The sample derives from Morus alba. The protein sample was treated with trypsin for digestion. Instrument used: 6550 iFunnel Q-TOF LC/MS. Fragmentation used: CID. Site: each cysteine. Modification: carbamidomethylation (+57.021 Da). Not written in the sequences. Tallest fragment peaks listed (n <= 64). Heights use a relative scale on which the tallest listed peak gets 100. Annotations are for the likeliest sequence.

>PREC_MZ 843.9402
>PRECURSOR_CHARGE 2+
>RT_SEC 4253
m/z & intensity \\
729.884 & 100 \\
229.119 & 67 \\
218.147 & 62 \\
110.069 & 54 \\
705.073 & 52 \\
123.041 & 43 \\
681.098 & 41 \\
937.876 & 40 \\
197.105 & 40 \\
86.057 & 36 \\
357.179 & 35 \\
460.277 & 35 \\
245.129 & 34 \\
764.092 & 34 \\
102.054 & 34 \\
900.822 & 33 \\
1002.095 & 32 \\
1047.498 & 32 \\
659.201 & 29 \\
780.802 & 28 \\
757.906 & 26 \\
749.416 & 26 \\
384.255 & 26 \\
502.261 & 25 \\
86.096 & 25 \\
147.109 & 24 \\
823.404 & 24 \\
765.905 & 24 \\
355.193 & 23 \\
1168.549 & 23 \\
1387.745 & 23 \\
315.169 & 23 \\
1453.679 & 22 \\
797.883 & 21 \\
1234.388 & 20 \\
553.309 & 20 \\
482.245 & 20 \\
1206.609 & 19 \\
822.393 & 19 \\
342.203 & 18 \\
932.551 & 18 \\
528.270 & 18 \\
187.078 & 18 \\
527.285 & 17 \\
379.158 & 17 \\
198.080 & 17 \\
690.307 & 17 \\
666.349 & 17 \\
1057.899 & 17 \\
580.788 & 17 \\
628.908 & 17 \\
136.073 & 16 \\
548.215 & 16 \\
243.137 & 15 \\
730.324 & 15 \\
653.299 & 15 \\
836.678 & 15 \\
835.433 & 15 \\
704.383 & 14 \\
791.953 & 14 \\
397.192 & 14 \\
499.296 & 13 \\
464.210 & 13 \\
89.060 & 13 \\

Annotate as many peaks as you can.
218.147 (y2 +AK); 460.277 (y4 +LE); 823.404 (y7 +SFE); 1047.498 (y9 +SH); 1387.745 (y13); 729.884 (y14^2 +A); 229.119 (b2 +LD); 357.179 (b4 +AG); 527.285 (b6 +GI); 835.433 (precursor-NH3^2); 86.096 (immonium L/I); 102.054 (immonium E); 110.069 (immonium H)

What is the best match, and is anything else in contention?
  LDAGGILSHSFELEAK (prob. 0.99)

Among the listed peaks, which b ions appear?
b2, b4 and b6.